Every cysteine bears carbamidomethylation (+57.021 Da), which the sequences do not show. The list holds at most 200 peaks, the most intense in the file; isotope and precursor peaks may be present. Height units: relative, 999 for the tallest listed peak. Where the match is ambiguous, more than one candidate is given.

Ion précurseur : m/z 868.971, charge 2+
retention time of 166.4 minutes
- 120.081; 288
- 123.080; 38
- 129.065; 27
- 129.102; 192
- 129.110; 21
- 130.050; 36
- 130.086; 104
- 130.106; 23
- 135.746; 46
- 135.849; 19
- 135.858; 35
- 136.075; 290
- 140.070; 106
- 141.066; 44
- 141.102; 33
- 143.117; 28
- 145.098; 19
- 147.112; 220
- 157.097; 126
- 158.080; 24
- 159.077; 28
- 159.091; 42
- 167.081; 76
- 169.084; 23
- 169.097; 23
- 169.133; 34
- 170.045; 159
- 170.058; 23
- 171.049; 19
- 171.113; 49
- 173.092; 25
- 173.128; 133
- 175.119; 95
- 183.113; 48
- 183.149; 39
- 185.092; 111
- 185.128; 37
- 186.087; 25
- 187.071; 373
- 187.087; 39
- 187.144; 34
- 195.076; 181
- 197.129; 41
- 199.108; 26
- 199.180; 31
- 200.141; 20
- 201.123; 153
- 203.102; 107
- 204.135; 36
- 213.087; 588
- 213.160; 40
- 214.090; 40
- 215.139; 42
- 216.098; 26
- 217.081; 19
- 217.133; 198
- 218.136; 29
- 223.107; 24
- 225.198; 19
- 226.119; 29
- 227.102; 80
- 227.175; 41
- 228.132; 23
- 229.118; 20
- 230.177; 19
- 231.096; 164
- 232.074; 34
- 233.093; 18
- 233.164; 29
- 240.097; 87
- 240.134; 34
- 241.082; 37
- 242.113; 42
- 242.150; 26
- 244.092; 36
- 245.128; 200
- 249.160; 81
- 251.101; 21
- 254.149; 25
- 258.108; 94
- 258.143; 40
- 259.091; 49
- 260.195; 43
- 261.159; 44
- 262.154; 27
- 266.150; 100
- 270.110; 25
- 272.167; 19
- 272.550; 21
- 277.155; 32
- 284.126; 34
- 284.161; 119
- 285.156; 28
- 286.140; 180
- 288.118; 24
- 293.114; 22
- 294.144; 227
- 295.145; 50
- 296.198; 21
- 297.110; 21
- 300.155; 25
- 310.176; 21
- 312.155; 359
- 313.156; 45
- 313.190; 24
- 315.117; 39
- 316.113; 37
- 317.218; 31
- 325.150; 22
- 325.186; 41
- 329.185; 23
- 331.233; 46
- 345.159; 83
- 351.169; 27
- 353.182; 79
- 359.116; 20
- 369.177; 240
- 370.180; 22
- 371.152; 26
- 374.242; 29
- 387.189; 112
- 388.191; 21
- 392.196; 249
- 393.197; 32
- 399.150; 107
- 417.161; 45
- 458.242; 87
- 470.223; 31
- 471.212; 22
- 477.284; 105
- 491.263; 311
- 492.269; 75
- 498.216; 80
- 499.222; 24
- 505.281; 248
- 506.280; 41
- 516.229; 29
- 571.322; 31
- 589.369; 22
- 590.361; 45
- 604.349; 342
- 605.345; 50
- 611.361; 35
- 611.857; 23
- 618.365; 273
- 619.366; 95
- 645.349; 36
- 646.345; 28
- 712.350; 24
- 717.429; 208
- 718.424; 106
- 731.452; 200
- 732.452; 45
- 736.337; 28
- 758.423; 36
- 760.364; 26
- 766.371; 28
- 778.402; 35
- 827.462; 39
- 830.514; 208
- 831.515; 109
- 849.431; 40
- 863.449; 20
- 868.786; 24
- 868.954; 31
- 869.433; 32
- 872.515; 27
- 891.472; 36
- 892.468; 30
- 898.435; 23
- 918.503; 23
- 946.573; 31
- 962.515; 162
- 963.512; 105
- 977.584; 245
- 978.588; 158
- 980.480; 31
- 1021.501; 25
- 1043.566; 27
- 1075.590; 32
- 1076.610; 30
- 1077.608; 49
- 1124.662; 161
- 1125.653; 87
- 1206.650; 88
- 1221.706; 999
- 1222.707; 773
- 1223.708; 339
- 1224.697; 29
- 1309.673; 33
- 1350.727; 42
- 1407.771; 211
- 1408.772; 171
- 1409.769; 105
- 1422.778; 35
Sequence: ETVGEPFFLLLCAIK
Est. probability: 99%
Modifications: only the fixed ones; Molecular formula: C82H129N17O22S; Calculated monoisotopic mass: 1735.9219 Da; Explained intensity: 65%; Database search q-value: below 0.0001; Protein: Plexin-D1 (Plxnd1, Q3UH93); Species: Mus musculus; Neutral mass: 1735.927 Da
Identified fragments: imm. F (120.08); y1-H2O (129.10); y1-NH3 (130.09); y1 (147.11); int. VG (157.10); int. GE-CO (159.08); int. TV-CO (173.13); int. TV-H2O (183.11); int. AI (185.13); int. GE (187.07); int. EP-CO (199.11); int. LL-CO (199.18); int. TV (201.12); a2 (203.10); b2-H2O (213.09); b2-H2O isotope (214.09); int. PF-CO (217.13); int. PF-CO isotope (218.14); int. EP (227.10); int. LL (227.18); b2 (231.10); int. CA (232.07); int. FL-CO (233.16); int. TVG-H2O (240.13); int. PF (245.13); int. TVG (258.14); y2 (260.20); int. FL (261.16); int. GEP (284.13); int. VGE (286.14); int. FF (295.15); b3-H2O (312.16); b3-H2O isotope (313.16); y3 (331.23); int. LCA (345.16); b4-H2O (369.18); b4-H2O isotope (370.18); int. FLL (374.24); b4 (387.19); b4 isotope (388.19); int. PFF (392.20); int. PFF isotope (393.20); int. LLCA (458.24); y4 (491.26); y4 isotope (492.27); b5-H2O (498.22); b5-H2O isotope (499.22); int. PFFL (505.28); int. PFFL isotope (506.28); b5 (516.23); y5 (604.35); y10++ (611.36); int. PFFLL (618.37); int. PFFLL isotope (619.37); y6 (717.43); int. PFFLLL (731.45); int. PFFLLL isotope (732.45); y7 (830.51); y7 isotope (831.52); y8 (977.58); y8 isotope (978.59); y9 (1124.66); y10 (1221.71); y10 isotope (1222.71); y10 2nd isotope (1223.71); y11 (1350.73); y12 (1407.77); y12 isotope (1408.77); y12 2nd isotope (1409.77)

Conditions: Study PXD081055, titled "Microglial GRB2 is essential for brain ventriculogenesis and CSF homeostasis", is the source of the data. Source organism: Mus musculus. Sample conditions: material: whole brain; genotype: microglia-specific Grb2 knockout (Cx3cr1-Cre Grb2 fl/fl); health: hydrocephalus. Proteins were subjected to digestion with trypsin. MS2 spectra: HCD, acquired on Q Exactive Plus.